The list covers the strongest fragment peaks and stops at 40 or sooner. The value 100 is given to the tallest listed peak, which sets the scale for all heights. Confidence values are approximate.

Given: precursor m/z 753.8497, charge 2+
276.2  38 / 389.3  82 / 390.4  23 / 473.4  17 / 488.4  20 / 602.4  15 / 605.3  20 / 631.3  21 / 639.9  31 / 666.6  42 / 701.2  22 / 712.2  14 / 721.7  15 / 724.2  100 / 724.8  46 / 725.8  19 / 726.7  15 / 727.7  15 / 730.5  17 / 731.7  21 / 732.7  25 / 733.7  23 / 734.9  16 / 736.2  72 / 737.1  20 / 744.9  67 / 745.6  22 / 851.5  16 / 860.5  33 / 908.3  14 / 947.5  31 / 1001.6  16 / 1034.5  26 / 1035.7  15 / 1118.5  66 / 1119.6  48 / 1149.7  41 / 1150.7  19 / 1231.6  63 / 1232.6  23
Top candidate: DIEDSSEENVITR
Probability: 0.99
Elemental formula: C60H99N17O28; Calculated monoisotopic mass: 1505.6845 Da; Precursor mass error: +0.2 ppm; Intensity explained: 51%; Backbone bonds with an ion: 9 of 12; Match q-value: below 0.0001; Protein: Ribonuclease R (rnr, A0AAC9W415); Precursor neutral mass: 1505.685 Da; Residues whose order the peaks leave open: D1-I2, T12-R13
Explained peaks:
276.2  38 = y2 / 389.3  82 = y3 / 390.4  23 = y3 M+1 / 473.4  17 = b4 / 488.4  20 = y4 / 602.4  15 = y5 / 605.3  20 = unknown / 631.3  21 = unknown / 639.9  31 = y11++ / 666.6  42 = unknown / 701.2  22 = unknown / 712.2  14 = unknown / 721.7  15 = unknown / 724.2  100 = unknown / 724.8  46 = unknown / 725.8  19 = unknown / 726.7  15 = unknown / 727.7  15 = unknown / 730.5  17 = unknown / 731.7  21 = unknown / 732.7  25 = unknown / 733.7  23 = unknown / 734.9  16 = unknown / 736.2  72 = unknown / 737.1  20 = unknown / 744.9  67 = precursor-H2O++ / 745.6  22 = unknown / 851.5  16 = unknown / 860.5  33 = y7 / 908.3  14 = unknown / 947.5  31 = y8 / 1001.6  16 = unknown / 1034.5  26 = y9 / 1035.7  15 = unknown / 1118.5  66 = b10 / 1119.6  48 = b10 M+1 / 1149.7  41 = y10 / 1150.7  19 = y10 M+1 / 1231.6  63 = b11 / 1232.6  23 = b11 M+1

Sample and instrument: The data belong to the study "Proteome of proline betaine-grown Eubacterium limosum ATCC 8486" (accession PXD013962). Organism: Eubacterium limosum. Sample details: strain: ATCC 8486; material: cells; medium: defined medium with 50 mM proline betaine; treatment: growth substrate proline betaine. The protease used was trypsin. Mass spectrometer used: Orbitrap Fusion. MS2 resolution: low (0.5 m/z tolerance).